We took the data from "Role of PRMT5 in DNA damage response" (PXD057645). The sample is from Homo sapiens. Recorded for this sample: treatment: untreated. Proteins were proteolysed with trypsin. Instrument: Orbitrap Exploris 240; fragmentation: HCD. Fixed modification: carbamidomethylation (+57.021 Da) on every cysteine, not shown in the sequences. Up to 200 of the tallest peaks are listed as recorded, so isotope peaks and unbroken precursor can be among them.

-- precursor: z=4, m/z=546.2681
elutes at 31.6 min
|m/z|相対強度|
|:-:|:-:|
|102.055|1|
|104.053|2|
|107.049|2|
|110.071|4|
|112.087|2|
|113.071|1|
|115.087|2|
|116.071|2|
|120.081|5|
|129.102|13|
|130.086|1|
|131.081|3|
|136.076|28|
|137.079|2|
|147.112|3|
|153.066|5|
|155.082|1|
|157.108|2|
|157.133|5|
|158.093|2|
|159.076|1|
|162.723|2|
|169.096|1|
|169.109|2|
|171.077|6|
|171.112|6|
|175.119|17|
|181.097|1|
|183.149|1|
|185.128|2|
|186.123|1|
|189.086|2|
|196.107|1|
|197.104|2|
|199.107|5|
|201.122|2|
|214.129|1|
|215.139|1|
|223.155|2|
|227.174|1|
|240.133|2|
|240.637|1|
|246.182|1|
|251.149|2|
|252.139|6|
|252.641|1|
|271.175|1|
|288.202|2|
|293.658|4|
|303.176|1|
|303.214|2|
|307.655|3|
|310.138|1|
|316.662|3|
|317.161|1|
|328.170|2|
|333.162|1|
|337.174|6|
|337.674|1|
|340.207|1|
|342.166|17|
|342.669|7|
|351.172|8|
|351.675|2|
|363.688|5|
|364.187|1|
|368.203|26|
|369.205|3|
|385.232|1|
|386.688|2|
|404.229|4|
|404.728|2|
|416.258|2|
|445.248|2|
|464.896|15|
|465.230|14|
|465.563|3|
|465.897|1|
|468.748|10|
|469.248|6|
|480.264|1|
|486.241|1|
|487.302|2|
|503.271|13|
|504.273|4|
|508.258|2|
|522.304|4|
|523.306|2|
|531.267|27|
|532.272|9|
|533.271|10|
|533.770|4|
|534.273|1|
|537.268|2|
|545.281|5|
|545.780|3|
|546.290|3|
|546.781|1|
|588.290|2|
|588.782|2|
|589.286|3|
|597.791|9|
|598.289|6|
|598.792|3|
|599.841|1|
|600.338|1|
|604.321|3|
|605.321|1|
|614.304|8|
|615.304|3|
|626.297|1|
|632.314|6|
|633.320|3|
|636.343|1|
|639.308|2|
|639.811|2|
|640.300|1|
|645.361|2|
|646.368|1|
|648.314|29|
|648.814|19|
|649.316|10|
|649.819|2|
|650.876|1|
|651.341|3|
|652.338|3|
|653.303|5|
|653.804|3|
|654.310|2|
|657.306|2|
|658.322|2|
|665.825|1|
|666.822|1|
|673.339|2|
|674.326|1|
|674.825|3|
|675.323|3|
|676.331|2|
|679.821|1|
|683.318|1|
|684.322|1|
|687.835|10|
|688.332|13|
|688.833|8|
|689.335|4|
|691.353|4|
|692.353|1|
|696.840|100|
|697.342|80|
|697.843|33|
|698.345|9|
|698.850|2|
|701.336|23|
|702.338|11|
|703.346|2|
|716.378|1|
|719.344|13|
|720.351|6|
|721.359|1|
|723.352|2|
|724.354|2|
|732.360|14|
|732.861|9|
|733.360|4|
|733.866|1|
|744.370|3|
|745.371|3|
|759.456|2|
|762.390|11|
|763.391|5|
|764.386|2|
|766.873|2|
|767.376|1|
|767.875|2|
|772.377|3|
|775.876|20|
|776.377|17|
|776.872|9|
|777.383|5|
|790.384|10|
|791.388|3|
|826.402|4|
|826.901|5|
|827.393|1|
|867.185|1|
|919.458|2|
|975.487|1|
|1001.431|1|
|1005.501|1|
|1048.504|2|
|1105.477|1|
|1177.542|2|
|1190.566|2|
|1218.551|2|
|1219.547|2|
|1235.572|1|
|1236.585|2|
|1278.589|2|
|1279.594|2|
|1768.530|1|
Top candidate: RGPGYTSAPTEEERESFLR
Est. probability: 0.99
Could also be: none
PTMs: none
Formula: C93H144N28O33
Backbone bonds with an ion: 15 of 18
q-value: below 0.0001
From protein: Isoform 4 of Fragile X messenger ribonucleoprotein 1 (FMR1, Q06787-5)
Location: 484-502
Organism: Homo sapiens
Stretches of unproven order: R1-G2, P3-G4, S16-F17
Matched peaks: {"102.055": "imm E", "112.087": "imm R-NH3", "120.081": "imm F", "131.081": "int SA-CO", "136.076": "imm Y", "137.079": "imm Y iso1", "155.082": "int GP", "157.108": "y1-H2O", "158.093": "y1-NH3", "159.076": "int SA", "169.096": "int AP", "171.077": "int TS-H2O", "171.112": "int PT-CO", "175.119": "y1", "181.097": "int PT-H2O", "189.086": "int TS", "197.104": "b2-NH3", "199.107": "int PT", "214.129": "b2", "271.175": "y2-NH3", "288.202": "y2", "307.655": "b6-H2O++", "316.662": "b6++", "317.161": "b6++ iso1", "340.207": "a4", "368.203": "b4", "369.205": "b4 iso1", "386.688": "b8-H2O++", "404.229": "y6++", "404.728": "y6++ iso1", "464.896": "y11+++", "465.230": "y11+++ iso1", "465.563": "y11+++ iso2", "465.897": "y11+++ iso3", "468.748": "y7++", "469.248": "y7++ iso1", "503.271": "a5", "504.273": "a5 iso1", "522.304": "y4", "523.306": "y4 iso1", "531.267": "b5", "532.272": "b5 iso1", "533.271": "y8++", "533.770": "y8++ iso1", "534.273": "y8++ iso2", "588.782": "y9-H2O++", "589.286": "y9-H2O++ iso1", "597.791": "y9++", "598.289": "y9++ iso1", "598.792": "y9++ iso2", "604.321": "a6", "605.321": "a6 iso1", "614.304": "b6-H2O", "615.304": "b6-H2O iso1", "632.314": "b6", "633.320": "b6 iso1", "639.308": "y10-H2O++", "639.811": "y10-H2O++ iso1", "648.314": "y10++", "648.814": "y10++ iso1", "649.316": "y10++ iso2", "649.819": "y10++ iso3", "651.341": "y5", "687.835": "y11-H2O++", "688.332": "y11-NH3++", "688.833": "y11-NH3++ iso1", "689.335": "y11-NH3++ iso2", "691.353": "a7", "692.353": "a7 iso1", "696.840": "y11++", "697.342": "y11++ iso1", "697.843": "y11++ iso2", "698.345": "y11++ iso3", "701.336": "b7-H2O", "702.338": "b7-H2O iso1", "703.346": "b7-H2O iso2", "719.344": "b7", "720.351": "b7 iso1", "721.359": "b7 iso2", "723.352": "y12-H2O++", "732.360": "y12++", "732.861": "y12++ iso1", "733.360": "y12++ iso2", "733.866": "y12++ iso3", "762.390": "a8", "763.391": "a8 iso1", "766.873": "y13-H2O++", "767.376": "y13-H2O++ iso1", "767.875": "y13-H2O++ iso2", "772.377": "b8-H2O", "775.876": "y13++", "776.377": "y13++ iso1", "776.872": "y13++ iso2", "790.384": "b8", "791.388": "b8 iso1", "826.402": "y14++", "826.901": "y14++ iso1", "919.458": "y7-NH3", "1048.504": "y8-NH3", "1177.542": "y9-NH3", "1278.589": "y10-NH3", "1279.594": "y10-NH3 iso1"}